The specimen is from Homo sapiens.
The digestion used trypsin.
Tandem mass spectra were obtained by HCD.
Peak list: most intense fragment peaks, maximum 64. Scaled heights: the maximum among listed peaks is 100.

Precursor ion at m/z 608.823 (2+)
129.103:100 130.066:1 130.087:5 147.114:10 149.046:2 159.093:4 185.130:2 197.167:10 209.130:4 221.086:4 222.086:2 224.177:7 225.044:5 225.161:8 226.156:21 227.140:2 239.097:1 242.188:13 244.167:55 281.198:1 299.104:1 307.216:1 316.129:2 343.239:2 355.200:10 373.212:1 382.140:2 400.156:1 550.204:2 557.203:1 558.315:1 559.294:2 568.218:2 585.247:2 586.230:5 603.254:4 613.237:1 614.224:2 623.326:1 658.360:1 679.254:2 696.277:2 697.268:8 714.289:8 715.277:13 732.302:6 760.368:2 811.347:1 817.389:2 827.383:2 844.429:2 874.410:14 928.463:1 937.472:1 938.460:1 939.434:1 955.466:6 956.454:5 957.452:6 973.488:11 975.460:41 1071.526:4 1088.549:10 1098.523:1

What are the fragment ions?
y1-H2O = 129.103; y1-NH3 = 130.087; y1 = 147.114; immonium W = 159.093; b2-H2O = 224.177; b2-NH3 = 225.161; y2-H2O = 226.156; y2-NH3 = 227.140; b2 = 242.188; y2 = 244.167; int. WQ[Deamidated] = 316.129; b3 = 343.239; y3-H2O = 355.200; y3 = 373.212; y4 = 559.294; b7 = 658.360; y6 = 760.368; y7 = 817.389; b8 = 844.429; y8 = 874.410; b9-H2O = 955.466; b9-NH3 = 956.454; y9-H2O = 957.452; b9 = 973.488; y9 = 975.460; y10-NH3 = 1071.526; y10 = 1088.549

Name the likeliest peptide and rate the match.
KLTGGSNWQ[Deamidated]PK
Chance of being right: 0.99

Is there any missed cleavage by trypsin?
The sequence shows 1: after K1.

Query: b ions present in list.
b2, b3, b7, b8 and b9.

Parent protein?
Phosphatidylinositol-binding clathrin assembly protein (PICALM, Q13492), residues 571 to 581.